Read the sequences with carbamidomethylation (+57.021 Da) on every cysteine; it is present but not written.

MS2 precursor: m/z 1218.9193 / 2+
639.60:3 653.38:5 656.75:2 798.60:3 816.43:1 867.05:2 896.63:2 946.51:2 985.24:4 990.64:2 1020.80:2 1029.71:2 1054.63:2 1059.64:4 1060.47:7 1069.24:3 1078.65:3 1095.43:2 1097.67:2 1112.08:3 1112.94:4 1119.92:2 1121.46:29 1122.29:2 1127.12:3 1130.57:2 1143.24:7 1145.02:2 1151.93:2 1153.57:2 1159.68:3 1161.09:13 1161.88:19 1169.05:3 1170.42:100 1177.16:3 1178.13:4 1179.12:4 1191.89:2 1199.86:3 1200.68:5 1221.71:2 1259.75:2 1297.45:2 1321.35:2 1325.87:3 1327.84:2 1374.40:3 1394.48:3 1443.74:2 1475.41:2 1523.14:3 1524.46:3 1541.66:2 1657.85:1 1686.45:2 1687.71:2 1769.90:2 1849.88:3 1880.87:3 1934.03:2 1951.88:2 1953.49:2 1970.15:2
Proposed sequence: S[Phospho]PADGEGSDS[Phospho]DEANEYYTGGQK
Confidence: moderate, 70%
Alternatives: SPADGEGS[Phospho]DS[Phospho]DEANEYYTGGQK, very weak, 10%; S[Phospho]PADGEGS[Phospho]DSDEANEYYTGGQK, very weak, 5%
The fragments leave the site open.
Protein match: Plant UBX domain-containing protein 5 (PUX5, Q7Y175) | Protein positions: 144-165 | Taxon: Arabidopsis thaliana
Annotation for the leading candidate:
639.60 3 none
653.38 5 y6
656.75 2 none
798.60 3 none
816.43 1 none
867.05 2 none
896.63 2 none
946.51 2 none
985.24 4 none
990.64 2 none
1020.80 2 none
1029.71 2 none
1054.63 2 none
1059.64 4 y9
1060.47 7 none
1069.24 3 none
1078.65 3 none
1095.43 2 none
1097.67 2 none
1112.08 3 none
1112.94 4 none
1119.92 2 none
1121.46 29 none
1122.29 2 none
1127.12 3 none
1130.57 2 none
1143.24 7 none
1145.02 2 none
1151.93 2 none
1153.57 2 none
1159.68 3 none
1161.09 13 b11-NH3
1161.88 19 none
1169.05 3 none
1170.42 100 precursor-H3PO4++
1177.16 3 none
1178.13 4 b11
1179.12 4 b11 M+1
1191.89 2 none
1199.86 3 none
1200.68 5 none
1221.71 2 none
1259.75 2 none
1297.45 2 none
1321.35 2 none
1325.87 3 none
1327.84 2 none
1374.40 3 y12
1394.48 3 b14-H3PO4
1443.74 2 none
1475.41 2 b14-NH3
1523.14 3 none
1524.46 3 y13-NH3
1541.66 2 y13
1657.85 1 none
1686.45 2 b16-H3PO4
1687.71 2 none
1769.90 2 none
1849.88 3 none
1880.87 3 none
1934.03 2 none
1951.88 2 none
1953.49 2 none
1970.15 2 none

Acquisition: The origin of the sample is Arabidopsis thaliana. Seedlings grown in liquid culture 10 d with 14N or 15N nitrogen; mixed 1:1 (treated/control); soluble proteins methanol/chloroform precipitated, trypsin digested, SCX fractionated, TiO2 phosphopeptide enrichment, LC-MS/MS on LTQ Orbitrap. Conditions of this sample: strain: Columbia-0; genotype: wild type; time: 10 d growth, 5 min treatment; medium: modified Murashige and Skoog liquid medium with 1% sucrose; extract: soluble fraction, phosphopeptides enriched by TiO2; fraction: SCX fraction 3. Instrument: LTQ Orbitrap. Fragments were measured at unit resolution, so match them within 0.5 m/z.